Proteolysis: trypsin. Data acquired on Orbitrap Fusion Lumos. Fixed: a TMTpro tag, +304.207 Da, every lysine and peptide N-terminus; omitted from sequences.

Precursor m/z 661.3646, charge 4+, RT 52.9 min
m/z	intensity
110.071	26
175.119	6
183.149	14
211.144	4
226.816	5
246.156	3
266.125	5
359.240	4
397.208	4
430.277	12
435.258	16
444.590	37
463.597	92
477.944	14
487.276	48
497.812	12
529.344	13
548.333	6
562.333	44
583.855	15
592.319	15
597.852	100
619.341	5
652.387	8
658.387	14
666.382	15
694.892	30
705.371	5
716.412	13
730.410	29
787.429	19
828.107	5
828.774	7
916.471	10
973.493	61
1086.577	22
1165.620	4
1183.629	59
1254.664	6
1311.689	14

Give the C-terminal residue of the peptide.
It is arginine (R).

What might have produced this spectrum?
#1 AGKEEAHGAPLGEEEVALAR [0.99]

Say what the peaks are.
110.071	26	imm(H)
175.119	6	y1
183.149	14	internal PL-CO
211.144	4	internal PL
226.816	5	?
246.156	3	y2
266.125	5	internal AHG
359.240	4	y3
397.208	4	internal PLGE
430.277	12	y4
435.258	16	?
444.590	37	b7+++
463.597	92	b8+++
477.944	14	?
487.276	48	b9+++
497.812	12	b4++
529.344	13	y5
548.333	6	?
562.333	44	b5++
583.855	15	?
592.319	15	y11++
597.852	100	b6++
619.341	5	b13+++
652.387	8	?
658.387	14	y6
666.382	15	b7++
694.892	30	b8++
705.371	5	b15+++
716.412	13	?
730.410	29	b9++
787.429	19	y7
828.107	5	?
828.774	7	?
916.471	10	y8
973.493	61	y9
1086.577	22	y10
1165.620	4	y11-H2O
1183.629	59	y11
1254.664	6	y12
1311.689	14	y13

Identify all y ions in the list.
y1, y2, y3, y4, y5, y6, y7, y8, y9, y10, y11, y12 and y13.

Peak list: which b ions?
b4, b5, b6, b7, b8, b9, b13 and b15.

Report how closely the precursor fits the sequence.
Error -1.1 ppm vs. calculated m/z 661.3653.